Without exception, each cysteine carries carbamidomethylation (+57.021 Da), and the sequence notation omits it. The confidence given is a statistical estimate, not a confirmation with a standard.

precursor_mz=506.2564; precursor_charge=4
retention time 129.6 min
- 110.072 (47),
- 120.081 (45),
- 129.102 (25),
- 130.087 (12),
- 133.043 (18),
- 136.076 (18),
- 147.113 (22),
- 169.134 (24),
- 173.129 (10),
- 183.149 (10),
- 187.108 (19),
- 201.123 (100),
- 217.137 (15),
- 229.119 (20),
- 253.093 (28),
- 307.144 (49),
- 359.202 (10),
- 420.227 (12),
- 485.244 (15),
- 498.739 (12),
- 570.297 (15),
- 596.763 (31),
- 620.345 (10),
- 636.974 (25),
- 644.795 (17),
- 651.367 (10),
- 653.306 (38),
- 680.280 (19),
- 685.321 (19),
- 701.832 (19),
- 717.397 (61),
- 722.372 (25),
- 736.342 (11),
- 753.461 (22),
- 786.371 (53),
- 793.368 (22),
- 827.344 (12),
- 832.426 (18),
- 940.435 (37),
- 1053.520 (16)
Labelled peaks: 201.123: int(LS) | 717.397: y6 | 307.144: y2 | 110.072: H immonium | 120.081: F immonium | 653.306: b10(2+) | 940.435: b7 | 253.093: int(HD) | 636.974: y15(3+) | 129.102: y1-H2O | 147.113: y1 | 793.368: b6 | 701.832: b11(2+) | 832.426: y7 | 133.043: C(cam) immonium | 136.076: Y immonium | 644.795: b10-NH3(2+) | 1053.520: b8 | 485.244: y8(2+) | 217.137: a2 | 420.227: y3 | 130.087: y1-NH3 | 359.202: y6(2+) | 173.129: int(LS-CO) | 620.345: y5
Assignment: LMRYNDFLHDPLSLCK
Posterior probability: 0.99
Next best: none in contention
PTMs: only the fixed ones
Formula: C90H140N24O25S2
Calculated monoisotopic mass: 2020.9863 Da
Precursor mass error: +5.0 ppm
Cleavages seen: 10 of 15
Protein: Putative phospholipase B-like 2 (PLBD2, Q8NHP8)
Location: 478-493
Species: Homo sapiens
Precursor neutral mass: 2020.996 Da
Order not shown by the fragments: M2-D6, L12-S13

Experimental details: The sample under study is from Homo sapiens. Sample conditions: material: prostate tissue, FFPE radical prostatectomy; extract: whole cell protein extract, FASP digest; method: super-SILAC spike-in, SAX fractionation, Q Exactive. Protein digestion was performed with trypsin. Note that fragmentation was by HCD.